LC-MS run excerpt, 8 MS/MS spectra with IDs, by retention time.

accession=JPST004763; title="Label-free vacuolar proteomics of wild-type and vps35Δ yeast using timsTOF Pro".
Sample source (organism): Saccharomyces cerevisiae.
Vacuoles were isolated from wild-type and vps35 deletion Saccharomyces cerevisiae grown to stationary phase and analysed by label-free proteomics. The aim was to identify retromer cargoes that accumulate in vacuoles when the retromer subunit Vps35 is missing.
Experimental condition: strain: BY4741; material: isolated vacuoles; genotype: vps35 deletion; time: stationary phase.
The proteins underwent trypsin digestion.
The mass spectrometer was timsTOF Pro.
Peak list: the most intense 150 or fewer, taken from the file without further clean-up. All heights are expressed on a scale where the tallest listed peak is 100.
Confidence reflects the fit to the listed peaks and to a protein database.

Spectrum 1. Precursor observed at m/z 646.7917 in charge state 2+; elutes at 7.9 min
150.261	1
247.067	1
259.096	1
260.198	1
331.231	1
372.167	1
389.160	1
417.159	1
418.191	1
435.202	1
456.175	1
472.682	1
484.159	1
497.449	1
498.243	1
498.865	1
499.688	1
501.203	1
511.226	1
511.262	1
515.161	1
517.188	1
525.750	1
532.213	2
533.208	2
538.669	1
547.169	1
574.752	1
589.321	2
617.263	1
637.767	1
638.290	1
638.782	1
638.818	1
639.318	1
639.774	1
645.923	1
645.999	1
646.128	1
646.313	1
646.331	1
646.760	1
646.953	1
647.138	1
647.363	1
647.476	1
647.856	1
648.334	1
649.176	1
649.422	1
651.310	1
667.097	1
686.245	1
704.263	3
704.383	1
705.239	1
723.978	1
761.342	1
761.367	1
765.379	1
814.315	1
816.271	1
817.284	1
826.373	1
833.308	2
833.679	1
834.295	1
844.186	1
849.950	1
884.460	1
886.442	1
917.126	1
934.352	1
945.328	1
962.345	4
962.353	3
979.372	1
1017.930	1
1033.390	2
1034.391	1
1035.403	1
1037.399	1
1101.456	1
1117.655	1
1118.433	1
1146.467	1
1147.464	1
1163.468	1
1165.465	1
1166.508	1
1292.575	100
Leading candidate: RMEDGDEEALK
Conf.: 90%
Calculated monoisotopic mass: 1291.5714 Da | Precursor error: -2.0 ppm | Share of listed intensity explained: 81%
Annotation: 260.198 [y2] | 331.231 [y3] | 417.159 [b7^2] | 472.682 [b8-H2O^2] | 517.188 [b9^2] | 532.213 [b4] | 589.321 [y5] | 638.290 [precursor-NH3^2] | 686.245 [b6-H2O] | 704.263 [b6] | 761.367 [y7] | 816.271 [b7-NH3] | 833.308 [b7] | 934.352 [a8] | 945.328 [b8-NH3] | 962.353 [b8] | 1033.390 [b9] | 1034.391 [b9 isotope] | 1035.403 [b9 2nd isotope] | 1146.467 [b10] | 1147.464 [b10 isotope] | 1292.575 [precursor]

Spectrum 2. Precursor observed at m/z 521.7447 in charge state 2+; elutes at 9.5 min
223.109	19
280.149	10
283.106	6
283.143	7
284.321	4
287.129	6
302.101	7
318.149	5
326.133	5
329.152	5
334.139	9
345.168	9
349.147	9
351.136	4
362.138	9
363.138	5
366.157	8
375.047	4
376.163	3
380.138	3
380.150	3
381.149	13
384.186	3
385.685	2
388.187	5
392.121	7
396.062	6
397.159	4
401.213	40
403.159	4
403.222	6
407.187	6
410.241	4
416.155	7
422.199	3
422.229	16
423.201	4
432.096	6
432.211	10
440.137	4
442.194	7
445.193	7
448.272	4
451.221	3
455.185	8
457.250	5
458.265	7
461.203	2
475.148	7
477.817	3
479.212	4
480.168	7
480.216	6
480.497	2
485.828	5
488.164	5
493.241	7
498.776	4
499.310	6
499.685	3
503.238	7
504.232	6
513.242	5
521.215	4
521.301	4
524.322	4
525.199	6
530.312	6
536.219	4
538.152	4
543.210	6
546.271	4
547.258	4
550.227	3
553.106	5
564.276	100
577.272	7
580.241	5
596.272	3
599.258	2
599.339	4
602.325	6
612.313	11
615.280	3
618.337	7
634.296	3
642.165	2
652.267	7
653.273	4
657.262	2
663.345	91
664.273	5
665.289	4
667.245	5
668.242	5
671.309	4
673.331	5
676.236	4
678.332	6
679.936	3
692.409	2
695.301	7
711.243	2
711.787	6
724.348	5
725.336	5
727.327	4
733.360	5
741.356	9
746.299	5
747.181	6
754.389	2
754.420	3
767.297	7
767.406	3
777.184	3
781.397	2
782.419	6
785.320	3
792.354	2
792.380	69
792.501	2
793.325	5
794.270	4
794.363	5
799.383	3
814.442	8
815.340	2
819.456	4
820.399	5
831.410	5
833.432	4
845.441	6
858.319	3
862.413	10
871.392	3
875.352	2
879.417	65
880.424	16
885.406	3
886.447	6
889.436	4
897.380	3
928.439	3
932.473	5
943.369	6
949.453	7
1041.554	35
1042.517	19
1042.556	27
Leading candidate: YSEVYPER
Conf.: 99%
Calculated monoisotopic mass: 1041.4767 Da | Precursor error: -1.8 ppm | Share of listed intensity explained: 35%
Annotation: 223.109 [a2] | 384.186 [y3-NH3] | 388.187 [y6-NH3^2] | 401.213 [y3] | 461.203 [b4-H2O] | 479.212 [b4] | 546.271 [y4-H2O] | 564.276 [y4] | 663.345 [y5] | 792.380 [y6] | 879.417 [y7] | 880.424 [y7 isotope]

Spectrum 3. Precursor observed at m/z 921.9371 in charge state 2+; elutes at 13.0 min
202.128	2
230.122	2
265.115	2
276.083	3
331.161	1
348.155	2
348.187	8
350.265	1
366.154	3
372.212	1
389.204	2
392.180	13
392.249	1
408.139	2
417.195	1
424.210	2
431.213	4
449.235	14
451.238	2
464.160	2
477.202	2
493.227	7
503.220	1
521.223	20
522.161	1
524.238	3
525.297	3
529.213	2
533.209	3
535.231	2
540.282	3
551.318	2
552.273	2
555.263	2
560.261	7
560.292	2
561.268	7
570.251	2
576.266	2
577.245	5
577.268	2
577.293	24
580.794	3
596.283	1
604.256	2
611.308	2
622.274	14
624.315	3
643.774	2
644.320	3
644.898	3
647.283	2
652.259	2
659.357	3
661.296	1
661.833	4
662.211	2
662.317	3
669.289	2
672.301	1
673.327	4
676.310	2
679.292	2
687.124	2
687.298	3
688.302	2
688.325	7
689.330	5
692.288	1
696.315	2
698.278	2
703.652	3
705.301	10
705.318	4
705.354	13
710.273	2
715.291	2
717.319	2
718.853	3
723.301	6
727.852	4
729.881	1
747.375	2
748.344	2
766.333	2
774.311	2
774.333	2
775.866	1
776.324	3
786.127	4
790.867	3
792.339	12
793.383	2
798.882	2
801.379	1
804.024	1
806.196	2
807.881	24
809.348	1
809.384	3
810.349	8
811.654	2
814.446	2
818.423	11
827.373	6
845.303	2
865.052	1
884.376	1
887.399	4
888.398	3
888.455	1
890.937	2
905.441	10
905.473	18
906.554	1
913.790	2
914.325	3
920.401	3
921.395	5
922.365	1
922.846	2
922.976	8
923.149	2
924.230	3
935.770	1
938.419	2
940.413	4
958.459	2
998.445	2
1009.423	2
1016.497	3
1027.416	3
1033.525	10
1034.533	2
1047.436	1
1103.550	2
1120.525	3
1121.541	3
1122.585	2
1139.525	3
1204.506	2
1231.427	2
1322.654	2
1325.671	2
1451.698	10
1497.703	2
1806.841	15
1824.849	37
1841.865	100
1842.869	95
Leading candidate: DLYETTSQSLQQTNSK
Conf.: 99%
Calculated monoisotopic mass: 1841.8643 Da | Precursor error: -2.5 ppm | Share of listed intensity explained: 45%
Annotation: 331.161 [y3-NH3] | 348.187 [y3] | 392.180 [b3] | 449.235 [y4] | 493.227 [a4] | 503.220 [b4-H2O] | 521.223 [b4] | 552.273 [y10-NH3^2] | 560.261 [y5-NH3] | 577.293 [y5] | 604.256 [b5-H2O] | 611.308 [y11^2] | 622.274 [b5] | 661.833 [y12^2] | 688.325 [y6-NH3] | 689.330 [y6-NH3 isotope] | 705.301 [b6-H2O] | 705.354 [y6] | 792.339 [b7-H2O] | 798.882 [y14-H2O^2] | 807.881 [y14^2] | 810.349 [b7] | 818.423 [y7] | 905.473 [y8] | 938.419 [b8] | 1016.497 [y9-NH3] | 1033.525 [y9] | 1034.533 [y9 isotope] | 1120.525 [b10-H2O] | 1322.654 [y12] | 1451.698 [y13] | 1842.869 [precursor]

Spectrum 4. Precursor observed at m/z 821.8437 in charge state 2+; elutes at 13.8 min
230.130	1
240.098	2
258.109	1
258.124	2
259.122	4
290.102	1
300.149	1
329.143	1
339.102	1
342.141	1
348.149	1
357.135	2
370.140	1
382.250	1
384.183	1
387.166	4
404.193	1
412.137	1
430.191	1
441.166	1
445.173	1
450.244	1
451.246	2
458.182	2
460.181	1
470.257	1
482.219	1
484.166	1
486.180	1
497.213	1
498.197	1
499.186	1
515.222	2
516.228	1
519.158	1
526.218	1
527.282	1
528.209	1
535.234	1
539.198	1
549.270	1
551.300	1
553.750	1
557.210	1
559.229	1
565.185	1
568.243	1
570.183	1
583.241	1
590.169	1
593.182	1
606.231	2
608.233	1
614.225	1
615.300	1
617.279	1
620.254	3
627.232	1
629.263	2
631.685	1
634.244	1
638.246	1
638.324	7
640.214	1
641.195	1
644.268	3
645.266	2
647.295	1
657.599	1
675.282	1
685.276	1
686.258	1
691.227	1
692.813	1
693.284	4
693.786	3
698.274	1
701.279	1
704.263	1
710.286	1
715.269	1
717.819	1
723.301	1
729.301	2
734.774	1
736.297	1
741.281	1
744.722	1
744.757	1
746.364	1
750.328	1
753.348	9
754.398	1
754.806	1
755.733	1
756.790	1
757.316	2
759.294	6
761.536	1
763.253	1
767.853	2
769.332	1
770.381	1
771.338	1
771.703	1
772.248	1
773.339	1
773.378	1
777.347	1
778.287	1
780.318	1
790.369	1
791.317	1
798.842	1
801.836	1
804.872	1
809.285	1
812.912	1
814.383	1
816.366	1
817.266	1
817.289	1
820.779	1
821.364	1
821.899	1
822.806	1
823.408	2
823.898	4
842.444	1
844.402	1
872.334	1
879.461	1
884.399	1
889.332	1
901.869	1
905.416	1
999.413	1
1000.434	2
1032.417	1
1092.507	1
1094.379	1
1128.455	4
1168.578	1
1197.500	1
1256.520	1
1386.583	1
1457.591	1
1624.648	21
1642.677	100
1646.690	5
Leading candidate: WAEQEDMDSTFQR
Conf.: 99%
Calculated monoisotopic mass: 1641.6729 Da | Precursor error: -0.1 ppm | Share of listed intensity explained: 52%
Annotation: 230.130 [a2] | 258.124 [b2] | 329.143 [int. AEQ] | 387.166 [b3] | 450.244 [y3] | 497.213 [b4-H2O] | 498.197 [b4-NH3] | 515.222 [b4] | 551.300 [y4] | 620.254 [y10-NH3^2] | 627.232 [b5-NH3] | 638.324 [y5] | 644.268 [b5] | 645.266 [b5 isotope] | 693.284 [y11^2] | 693.786 [y11^2 isotope] | 741.281 [b6-H2O] | 753.348 [y6] | 759.294 [b6] | 872.334 [b7-H2O] | 884.399 [y7] | 999.413 [y8] | 1128.455 [y9] | 1256.520 [y10] | 1642.677 [precursor]

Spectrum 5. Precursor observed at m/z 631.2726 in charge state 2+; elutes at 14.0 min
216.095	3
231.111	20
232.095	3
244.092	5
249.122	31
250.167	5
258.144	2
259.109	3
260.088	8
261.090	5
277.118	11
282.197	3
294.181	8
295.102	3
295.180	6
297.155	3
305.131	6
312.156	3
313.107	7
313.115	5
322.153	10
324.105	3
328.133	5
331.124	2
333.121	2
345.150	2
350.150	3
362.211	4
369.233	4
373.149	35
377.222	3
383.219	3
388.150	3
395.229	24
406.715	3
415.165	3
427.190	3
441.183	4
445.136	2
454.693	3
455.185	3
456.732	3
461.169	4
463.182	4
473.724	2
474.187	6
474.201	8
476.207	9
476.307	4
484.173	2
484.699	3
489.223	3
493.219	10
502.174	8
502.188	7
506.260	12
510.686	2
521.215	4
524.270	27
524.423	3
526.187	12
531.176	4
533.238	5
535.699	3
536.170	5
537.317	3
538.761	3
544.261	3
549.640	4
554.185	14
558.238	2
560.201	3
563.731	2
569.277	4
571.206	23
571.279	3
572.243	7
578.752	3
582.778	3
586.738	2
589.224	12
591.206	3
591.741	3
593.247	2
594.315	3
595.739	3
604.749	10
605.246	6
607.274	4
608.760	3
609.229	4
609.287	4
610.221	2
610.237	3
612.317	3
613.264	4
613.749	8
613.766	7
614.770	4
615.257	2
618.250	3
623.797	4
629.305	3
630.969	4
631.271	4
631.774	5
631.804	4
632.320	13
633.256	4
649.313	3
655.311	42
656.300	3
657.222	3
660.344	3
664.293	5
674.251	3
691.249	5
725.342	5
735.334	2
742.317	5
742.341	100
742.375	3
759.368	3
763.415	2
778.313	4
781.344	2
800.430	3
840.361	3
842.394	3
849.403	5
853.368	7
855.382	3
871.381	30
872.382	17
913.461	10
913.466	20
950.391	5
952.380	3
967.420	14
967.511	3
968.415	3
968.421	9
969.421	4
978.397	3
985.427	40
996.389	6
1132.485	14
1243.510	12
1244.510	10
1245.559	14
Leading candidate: EFNESMETFK
Conf.: 99%
Calculated monoisotopic mass: 1260.5333 Da | Precursor error: -2.1 ppm | Share of listed intensity explained: 47%
Annotation: 244.092 [int. NE] | 249.122 [a2] | 259.109 [b2-H2O] | 261.090 [int. ME] | 277.118 [b2] | 294.181 [y2] | 313.115 [int. NES-H2O] | 331.124 [int. NES] | 373.149 [b3-H2O] | 395.229 [y3] | 427.190 [y7-H2O^2] | 484.699 [y8-NH3^2] | 493.219 [y8^2] | 502.188 [b4-H2O] | 506.260 [y4-H2O] | 524.270 [y4] | 558.238 [y9-NH3^2] | 589.224 [b5-H2O] | 631.271 [precursor^2] | 631.774 [precursor^2 isotope] | 655.311 [y5] | 742.341 [y6] | 853.368 [y7-H2O] | 871.381 [y7] | 872.382 [y7 isotope] | 967.420 [y8-H2O] | 968.415 [y8-H2O isotope] | 968.421 [y8-H2O isotope] | 969.421 [y8-H2O 2nd isotope] | 985.427 [y8] | 1132.485 [y9]

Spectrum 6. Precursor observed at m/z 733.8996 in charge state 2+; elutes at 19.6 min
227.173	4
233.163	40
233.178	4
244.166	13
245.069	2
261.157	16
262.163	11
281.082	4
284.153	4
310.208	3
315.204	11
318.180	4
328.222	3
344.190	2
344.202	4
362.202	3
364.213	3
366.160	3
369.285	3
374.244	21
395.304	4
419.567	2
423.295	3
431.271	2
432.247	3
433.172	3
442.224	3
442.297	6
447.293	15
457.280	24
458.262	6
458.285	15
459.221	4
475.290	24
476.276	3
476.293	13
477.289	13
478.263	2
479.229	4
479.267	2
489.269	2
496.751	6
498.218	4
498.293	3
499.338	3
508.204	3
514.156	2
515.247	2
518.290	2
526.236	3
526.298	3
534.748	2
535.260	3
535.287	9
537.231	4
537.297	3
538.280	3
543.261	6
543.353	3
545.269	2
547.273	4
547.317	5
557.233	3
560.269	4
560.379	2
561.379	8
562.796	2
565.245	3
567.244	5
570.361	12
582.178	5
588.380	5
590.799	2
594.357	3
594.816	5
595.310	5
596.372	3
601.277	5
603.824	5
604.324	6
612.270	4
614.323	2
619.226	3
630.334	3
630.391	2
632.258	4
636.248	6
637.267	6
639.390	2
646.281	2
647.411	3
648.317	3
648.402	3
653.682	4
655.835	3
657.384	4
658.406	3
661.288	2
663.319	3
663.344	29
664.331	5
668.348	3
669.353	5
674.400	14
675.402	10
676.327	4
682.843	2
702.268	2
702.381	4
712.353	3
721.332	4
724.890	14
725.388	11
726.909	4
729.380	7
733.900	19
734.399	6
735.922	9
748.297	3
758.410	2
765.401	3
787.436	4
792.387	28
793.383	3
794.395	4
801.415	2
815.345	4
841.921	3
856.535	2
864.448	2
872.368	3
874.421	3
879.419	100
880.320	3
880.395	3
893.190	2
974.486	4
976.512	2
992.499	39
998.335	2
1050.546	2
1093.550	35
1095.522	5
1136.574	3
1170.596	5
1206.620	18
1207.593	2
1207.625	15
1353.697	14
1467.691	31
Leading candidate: LFLTLSEQGYAPK
Conf.: 99%
Calculated monoisotopic mass: 1465.7817 Da | Precursor error: +2.0 ppm | Share of listed intensity explained: 57%
Annotation: 233.163 [a2] | 244.166 [y2] | 261.157 [b2] | 315.204 [y3] | 328.222 [int. LTL] | 374.244 [b3] | 447.293 [a4] | 457.280 [b4-H2O] | 458.285 [b4-H2O isotope] | 475.290 [b4] | 476.293 [b4 isotope] | 478.263 [y4] | 496.751 [y9^2] | 535.287 [y5] | 538.280 [y10-H2O^2] | 547.273 [y10^2] | 560.379 [a5] | 570.361 [b5-H2O] | 588.380 [b5] | 594.816 [y11-H2O^2] | 595.310 [y11-NH3^2] | 603.824 [y11^2] | 604.324 [y11^2 isotope] | 657.384 [b6-H2O] | 663.344 [y6] | 668.348 [y12-H2O^2] | 724.890 [precursor-H2O^2] | 725.388 [precursor-H2O^2 isotope] | 733.900 [precursor^2] | 734.399 [precursor^2 isotope] | 792.387 [y7] | 879.419 [y8] | 974.486 [y9-H2O] | 992.499 [y9] | 1093.550 [y10] | 1206.620 [y11] | 1207.625 [y11 isotope] | 1353.697 [y12]

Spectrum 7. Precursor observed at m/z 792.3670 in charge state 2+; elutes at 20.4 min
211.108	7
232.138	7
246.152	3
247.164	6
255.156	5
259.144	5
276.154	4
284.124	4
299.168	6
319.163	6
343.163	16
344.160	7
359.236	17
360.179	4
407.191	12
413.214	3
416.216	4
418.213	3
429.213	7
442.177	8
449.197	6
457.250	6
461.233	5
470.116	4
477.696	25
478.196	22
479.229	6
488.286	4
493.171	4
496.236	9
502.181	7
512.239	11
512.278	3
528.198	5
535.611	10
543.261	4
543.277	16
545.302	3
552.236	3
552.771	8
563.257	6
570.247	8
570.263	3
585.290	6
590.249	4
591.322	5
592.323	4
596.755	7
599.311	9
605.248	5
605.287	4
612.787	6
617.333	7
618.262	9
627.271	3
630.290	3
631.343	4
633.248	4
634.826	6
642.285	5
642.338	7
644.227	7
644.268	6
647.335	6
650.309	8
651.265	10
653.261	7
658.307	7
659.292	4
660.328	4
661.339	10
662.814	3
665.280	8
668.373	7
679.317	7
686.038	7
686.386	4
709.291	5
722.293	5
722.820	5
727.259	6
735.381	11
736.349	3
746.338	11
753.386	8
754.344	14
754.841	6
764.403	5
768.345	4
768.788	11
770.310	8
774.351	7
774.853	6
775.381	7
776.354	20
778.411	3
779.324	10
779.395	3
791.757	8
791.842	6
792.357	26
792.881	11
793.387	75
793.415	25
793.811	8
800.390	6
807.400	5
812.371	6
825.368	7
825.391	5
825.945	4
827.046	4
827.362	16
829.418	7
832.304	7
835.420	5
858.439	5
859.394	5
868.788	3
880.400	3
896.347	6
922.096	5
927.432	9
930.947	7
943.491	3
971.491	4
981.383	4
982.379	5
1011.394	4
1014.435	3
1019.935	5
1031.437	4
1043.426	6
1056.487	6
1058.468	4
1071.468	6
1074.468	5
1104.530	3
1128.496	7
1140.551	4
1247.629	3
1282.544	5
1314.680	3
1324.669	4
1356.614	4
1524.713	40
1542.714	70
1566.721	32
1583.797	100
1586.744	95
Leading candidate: NIDLSDVEQYMEK
Conf.: 90%
Calculated monoisotopic mass: 1582.7185 Da | Precursor error: +0.6 ppm | Share of listed intensity explained: 7%
Annotation: 211.108 [b2-NH3] | 276.154 [y2] | 343.163 [b3] | 407.191 [y3] | 543.277 [b5] | 570.263 [y4] | 612.787 [y10-NH3^2] | 658.307 [b6] | 827.362 [y6] | 1128.496 [y9] | 1356.614 [y11]

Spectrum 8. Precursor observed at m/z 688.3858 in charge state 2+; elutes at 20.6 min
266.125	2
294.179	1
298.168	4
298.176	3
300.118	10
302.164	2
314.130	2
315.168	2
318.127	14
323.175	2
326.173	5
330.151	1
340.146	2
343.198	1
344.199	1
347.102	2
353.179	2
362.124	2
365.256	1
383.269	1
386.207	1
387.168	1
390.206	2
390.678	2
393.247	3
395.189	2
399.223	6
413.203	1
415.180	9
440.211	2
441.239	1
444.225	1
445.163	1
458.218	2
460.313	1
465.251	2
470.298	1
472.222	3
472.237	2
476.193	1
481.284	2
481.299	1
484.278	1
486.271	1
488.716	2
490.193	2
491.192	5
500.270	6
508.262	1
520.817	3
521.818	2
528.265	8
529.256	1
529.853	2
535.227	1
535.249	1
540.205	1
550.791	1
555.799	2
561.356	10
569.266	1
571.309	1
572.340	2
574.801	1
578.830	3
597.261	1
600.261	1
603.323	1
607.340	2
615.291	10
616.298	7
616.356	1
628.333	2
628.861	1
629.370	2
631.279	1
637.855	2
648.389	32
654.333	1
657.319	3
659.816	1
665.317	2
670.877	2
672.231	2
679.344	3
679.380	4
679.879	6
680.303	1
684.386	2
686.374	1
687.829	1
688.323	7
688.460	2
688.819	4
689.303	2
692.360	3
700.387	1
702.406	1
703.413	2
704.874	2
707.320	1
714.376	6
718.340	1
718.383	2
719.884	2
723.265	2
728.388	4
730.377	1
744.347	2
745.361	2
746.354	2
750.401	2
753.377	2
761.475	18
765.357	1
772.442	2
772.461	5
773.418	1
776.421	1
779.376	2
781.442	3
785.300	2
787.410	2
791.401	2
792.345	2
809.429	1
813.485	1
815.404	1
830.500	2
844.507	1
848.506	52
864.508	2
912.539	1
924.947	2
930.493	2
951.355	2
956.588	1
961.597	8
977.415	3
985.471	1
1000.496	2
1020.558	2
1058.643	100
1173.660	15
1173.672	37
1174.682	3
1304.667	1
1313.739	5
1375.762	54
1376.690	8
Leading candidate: TTDPLSISTSLIK
Conf.: 99%
Calculated monoisotopic mass: 1374.7606 Da | Precursor error: -2.6 ppm | Share of listed intensity explained: 62%
Annotation: 298.176 [int. PLS] | 300.118 [b3-H2O] | 318.127 [b3] | 413.203 [int. DPLS] | 415.180 [b4] | 460.313 [y4] | 481.299 [y9^2] | 500.270 [a5] | 520.817 [y10-H2O^2] | 528.265 [b5] | 561.356 [y5] | 578.830 [y11-NH3^2] | 615.291 [b6] | 616.298 [b6 isotope] | 628.861 [y12-H2O^2] | 637.855 [y12^2] | 648.389 [y6] | 679.380 [precursor-H2O^2] | 679.879 [precursor-NH3^2] | 700.387 [a7] | 728.388 [b7] | 761.475 [y7] | 815.404 [b8] | 830.500 [y8-H2O] | 848.506 [y8] | 961.597 [y9] | 985.471 [b10-H2O] | 1058.643 [y10] | 1173.672 [y11] | 1174.682 [y11 isotope] | 1375.762 [precursor]